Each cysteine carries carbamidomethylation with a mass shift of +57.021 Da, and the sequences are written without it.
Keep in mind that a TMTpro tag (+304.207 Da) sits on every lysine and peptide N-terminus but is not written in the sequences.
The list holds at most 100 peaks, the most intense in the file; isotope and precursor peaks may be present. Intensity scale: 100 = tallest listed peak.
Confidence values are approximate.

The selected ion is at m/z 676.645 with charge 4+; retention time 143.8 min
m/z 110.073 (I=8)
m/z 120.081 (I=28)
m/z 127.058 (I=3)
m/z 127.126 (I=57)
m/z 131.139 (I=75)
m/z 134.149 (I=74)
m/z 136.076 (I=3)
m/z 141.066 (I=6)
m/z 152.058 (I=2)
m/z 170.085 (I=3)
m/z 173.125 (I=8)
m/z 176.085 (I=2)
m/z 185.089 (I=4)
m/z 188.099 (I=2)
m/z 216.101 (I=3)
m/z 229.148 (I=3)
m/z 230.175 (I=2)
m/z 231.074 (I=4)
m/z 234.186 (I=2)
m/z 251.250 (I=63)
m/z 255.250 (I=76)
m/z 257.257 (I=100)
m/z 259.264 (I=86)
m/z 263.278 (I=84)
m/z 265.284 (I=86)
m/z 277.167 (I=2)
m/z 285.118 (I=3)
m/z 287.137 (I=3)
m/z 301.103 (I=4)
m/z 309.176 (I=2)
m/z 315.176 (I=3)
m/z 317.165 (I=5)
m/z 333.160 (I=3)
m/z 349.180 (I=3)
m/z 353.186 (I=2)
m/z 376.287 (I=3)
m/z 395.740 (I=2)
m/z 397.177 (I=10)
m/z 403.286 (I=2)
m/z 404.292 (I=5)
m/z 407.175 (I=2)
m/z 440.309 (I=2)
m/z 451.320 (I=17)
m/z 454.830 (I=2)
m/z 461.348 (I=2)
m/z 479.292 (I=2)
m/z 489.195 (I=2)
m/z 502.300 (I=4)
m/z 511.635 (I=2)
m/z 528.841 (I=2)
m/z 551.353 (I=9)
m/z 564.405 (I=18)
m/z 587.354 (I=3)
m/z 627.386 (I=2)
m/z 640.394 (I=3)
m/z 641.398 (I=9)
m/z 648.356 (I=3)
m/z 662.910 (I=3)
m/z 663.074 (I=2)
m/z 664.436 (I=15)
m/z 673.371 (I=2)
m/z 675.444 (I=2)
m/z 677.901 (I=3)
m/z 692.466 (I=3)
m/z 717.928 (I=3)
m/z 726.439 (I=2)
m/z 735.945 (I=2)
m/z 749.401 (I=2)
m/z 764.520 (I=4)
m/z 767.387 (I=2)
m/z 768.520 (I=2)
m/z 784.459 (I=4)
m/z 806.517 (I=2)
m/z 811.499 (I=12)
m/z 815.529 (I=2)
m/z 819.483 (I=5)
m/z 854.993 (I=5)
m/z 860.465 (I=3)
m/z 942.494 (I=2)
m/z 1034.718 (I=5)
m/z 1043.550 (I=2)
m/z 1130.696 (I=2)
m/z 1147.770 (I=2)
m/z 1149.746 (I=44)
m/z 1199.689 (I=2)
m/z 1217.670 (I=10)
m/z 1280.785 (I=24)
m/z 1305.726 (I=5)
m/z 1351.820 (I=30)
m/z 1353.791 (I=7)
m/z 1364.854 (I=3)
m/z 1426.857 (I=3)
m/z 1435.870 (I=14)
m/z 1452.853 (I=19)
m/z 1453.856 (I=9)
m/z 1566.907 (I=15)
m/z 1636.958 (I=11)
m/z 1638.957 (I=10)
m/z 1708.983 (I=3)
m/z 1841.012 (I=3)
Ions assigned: y1 +K at 451.320 | y2 +L at 564.405 | y4 +SL at 764.520 | b4 at 1034.718 | b5 +D at 1149.746 | b6 +M at 1280.785 | b7 +A at 1351.820 | b8 +T at 1452.853 | b9 +N at 1566.907 | b10(2+) +A at 819.483 | b11 +A at 1708.983 | b11(2+) at 854.993 | b8-NH3 at 1435.870 | b8-H2O(2+) at 717.928 | reporter at 127.126 | reporter at 131.139 | reporter at 134.149 | b8 isotope at 1453.856
Match: KLALDMATNAACASLLK
How sure: 99%
Alternative assignments: n/a
Modified residues: only the fixed ones | Chemical formula: C100[13C]21H210N24[15N]6O33S2 | Monoisotopic mass: 2702.5645 Da | Matched intensity: 34% | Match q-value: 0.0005 | From protein: Osteoclast-stimulating factor 1 (Ostf1, G3ICW1) | Neutral mass: 2702.551 Da

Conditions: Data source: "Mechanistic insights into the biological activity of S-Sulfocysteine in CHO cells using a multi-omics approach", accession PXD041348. The sample comes from Cricetulus griseus. Conditions of this sample: run type: fraction series; strain: CHO-K1 GS; material: cells; extract: tryptic peptides, high pH reversed-phase fraction; fraction: fraction 4. Digestion was done with trypsin. The data come from timsTOF Pro.